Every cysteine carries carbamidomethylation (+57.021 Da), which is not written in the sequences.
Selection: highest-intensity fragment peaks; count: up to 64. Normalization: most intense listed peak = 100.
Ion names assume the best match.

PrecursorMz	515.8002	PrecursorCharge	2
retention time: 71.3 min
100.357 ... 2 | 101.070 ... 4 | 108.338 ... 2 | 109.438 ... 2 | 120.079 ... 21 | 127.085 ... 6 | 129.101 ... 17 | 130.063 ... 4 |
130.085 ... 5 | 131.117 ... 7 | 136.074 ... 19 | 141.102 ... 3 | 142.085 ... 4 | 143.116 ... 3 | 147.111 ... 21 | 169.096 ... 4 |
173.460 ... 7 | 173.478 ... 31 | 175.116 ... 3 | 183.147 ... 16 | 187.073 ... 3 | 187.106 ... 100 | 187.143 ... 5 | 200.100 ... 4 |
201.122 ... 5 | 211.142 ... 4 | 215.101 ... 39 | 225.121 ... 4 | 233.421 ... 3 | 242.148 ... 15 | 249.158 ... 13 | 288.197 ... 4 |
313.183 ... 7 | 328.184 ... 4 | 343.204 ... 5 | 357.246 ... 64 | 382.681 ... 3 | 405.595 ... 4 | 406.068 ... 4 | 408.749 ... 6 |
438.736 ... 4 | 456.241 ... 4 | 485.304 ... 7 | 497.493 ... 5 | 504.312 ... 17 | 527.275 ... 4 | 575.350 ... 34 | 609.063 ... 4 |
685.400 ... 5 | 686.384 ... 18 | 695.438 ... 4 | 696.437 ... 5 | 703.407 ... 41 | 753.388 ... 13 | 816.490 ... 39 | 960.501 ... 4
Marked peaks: 147.111 (y1 +K) | 357.246 (y3 +PI) | 504.312 (y4 +F) | 575.350 (y5 +A) | 703.407 (y6 +Q) | 816.490 (y7 +I) | 408.749 (y7++) | 215.101 (b2 +DV) | 328.184 (b3 +I) | 456.241 (b4 +Q) | 527.275 (b5 +A) | 129.101 (y1-H2O) | 130.085 (y1-NH3) | 686.384 (y6-NH3) | 753.388 (b7-H2O) | 187.106 (a2) | 183.147 (internal PI-CO) | 200.100 (internal QA) | 211.142 (internal PI) | 242.148 (internal IQ) | 313.183 (internal IQA) | 101.070 (immonium Q) | 120.079 (immonium F)
Suggested sequence: DVIQAFPIK, 99%
Mods: none; Theoretical neutral mass: 1029.5859 Da; Intensity explained: 72%; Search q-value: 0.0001; Neutral mass: 1029.586 Da

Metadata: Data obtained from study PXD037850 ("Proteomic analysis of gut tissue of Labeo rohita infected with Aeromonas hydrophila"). Species of origin: Labeo rohita. Sample details: material: intestine tissue; treatment: vehicle (PBS injection); time: 48 hours post infection. Enzyme used for proteolysis: trypsin. How were the spectra acquired? On Orbitrap Fusion, using HCD.